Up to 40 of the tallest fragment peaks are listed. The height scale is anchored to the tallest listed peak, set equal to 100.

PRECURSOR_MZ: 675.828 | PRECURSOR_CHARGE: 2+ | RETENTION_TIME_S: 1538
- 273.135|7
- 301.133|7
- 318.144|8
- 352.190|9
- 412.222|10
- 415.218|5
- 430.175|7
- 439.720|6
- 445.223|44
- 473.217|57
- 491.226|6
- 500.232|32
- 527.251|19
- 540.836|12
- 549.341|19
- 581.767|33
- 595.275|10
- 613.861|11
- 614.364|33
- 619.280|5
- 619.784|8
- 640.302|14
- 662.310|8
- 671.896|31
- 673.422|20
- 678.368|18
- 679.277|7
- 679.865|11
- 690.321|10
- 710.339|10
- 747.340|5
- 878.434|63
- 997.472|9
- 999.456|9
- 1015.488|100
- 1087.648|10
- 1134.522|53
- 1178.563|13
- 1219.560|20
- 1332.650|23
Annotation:
352.190  y3 +YGL
710.339  y6 +DKD
878.434  y8 +PA
439.720  y8(2+)
1015.488  y9 +H
1178.563  y10 +Y
640.302  y11(2+) +T
473.217  b4
999.456  b9
500.232  b9(2+)
581.767  b10(2+) +Y
1219.560  b11 +G
997.472  y9-H2O
318.144  b3-H2O
491.226  b9-H2O(2+)
445.223  a4
273.135  int. YH-CO
301.133  int. YH
412.222  int. PADK
527.251  int. PADKD
690.321  int. PADKDY
Proposed peptides:
* ATYHPADKDYGL | very high, 99%
Theoretical neutral mass: 1349.6252 Da
Bonds covered: 8 of 11
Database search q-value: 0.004
From protein: Protein phosphatase inhibitor 2 (Cadr_000000635, A0A5N4EKZ0)
Position in protein: 54-65
Species: Camelus dromedarius
Measured neutral mass: 1349.641 Da
Stretches of unproven order: P5-A6, D7-D9

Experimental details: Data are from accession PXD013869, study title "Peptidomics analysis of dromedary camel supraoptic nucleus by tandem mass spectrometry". The sample material stems from Camelus dromedarius. Recorded for this sample: run type: fraction series; material: supraoptic nucleus; setting: summer; extract: aqueous 2,5-dihydroxybenzoic acid extract, C18 HPLC fraction. The peptides were analyzed without enzymatic digestion. The instrument in this experiment was impact HD.